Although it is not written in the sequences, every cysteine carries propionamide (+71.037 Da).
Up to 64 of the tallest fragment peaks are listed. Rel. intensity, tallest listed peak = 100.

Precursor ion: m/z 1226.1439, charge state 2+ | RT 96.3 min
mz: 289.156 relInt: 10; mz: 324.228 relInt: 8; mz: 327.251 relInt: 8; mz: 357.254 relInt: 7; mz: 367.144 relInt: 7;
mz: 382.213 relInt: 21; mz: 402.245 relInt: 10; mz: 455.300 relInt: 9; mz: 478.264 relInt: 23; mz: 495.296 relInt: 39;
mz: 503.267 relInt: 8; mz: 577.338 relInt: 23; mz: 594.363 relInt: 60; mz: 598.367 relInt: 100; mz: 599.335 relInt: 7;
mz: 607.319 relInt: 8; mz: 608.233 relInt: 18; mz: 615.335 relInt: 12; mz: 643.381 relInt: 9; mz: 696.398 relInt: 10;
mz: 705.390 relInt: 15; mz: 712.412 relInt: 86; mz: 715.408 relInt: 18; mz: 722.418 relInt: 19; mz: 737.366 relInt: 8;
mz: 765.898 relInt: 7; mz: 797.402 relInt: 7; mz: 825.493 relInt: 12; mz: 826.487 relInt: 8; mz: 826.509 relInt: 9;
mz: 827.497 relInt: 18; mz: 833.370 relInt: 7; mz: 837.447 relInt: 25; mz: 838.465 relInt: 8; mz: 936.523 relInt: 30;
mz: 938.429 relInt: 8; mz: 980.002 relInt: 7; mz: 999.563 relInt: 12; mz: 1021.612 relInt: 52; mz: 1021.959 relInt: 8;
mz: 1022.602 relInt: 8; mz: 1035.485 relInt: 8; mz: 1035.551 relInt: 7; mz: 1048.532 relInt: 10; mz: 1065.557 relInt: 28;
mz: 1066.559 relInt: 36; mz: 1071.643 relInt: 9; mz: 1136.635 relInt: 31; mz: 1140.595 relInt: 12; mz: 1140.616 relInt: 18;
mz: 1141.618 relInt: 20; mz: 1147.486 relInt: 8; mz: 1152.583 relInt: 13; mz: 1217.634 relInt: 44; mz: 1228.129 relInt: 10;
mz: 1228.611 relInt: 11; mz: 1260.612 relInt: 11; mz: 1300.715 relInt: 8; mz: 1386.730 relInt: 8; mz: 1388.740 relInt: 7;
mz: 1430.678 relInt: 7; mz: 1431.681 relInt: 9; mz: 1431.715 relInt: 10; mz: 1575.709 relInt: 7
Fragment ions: y5 598.37, y6 712.41, b6 594.36, y9 1021.61, p-NH3^2 1217.63, b5 495.30, b10 isotope 1066.56, y10 1136.64, b9 936.52, b10 1065.56, b8 837.45, b5-NH3 478.26, b6-NH3 577.34, b4 382.21, b7 722.42, y20^2 1140.62, b7-NH3 705.39, b11 1152.58, y7 825.49, y3 402.25, y2 289.16, b10-NH3 1048.53, b13 isotope 1431.68, y12 1386.73, internal-PLL 324.23, b13 1430.68, y18^2 1035.55
Putative peptide: GNPLLVQDVESYDPVLNPVLNR
Chance of being right: 99%
Could also be: none
PTMs: none
Elemental formula: C109H175N29O35
Precursor mass error: -3.0 ppm
Bonds covered: 16 of 21
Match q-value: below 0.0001
Species: Homo sapiens
Precursor neutral mass: 2450.273 Da

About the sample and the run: Sample from Homo sapiens. Sample details: material: cerebral cortex; clinical group: chronic traumatic encephalopathy; extract: sarkosyl-insoluble fraction. Proteolytic enzyme: trypsin. The spectra were recorded on timsTOF Pro.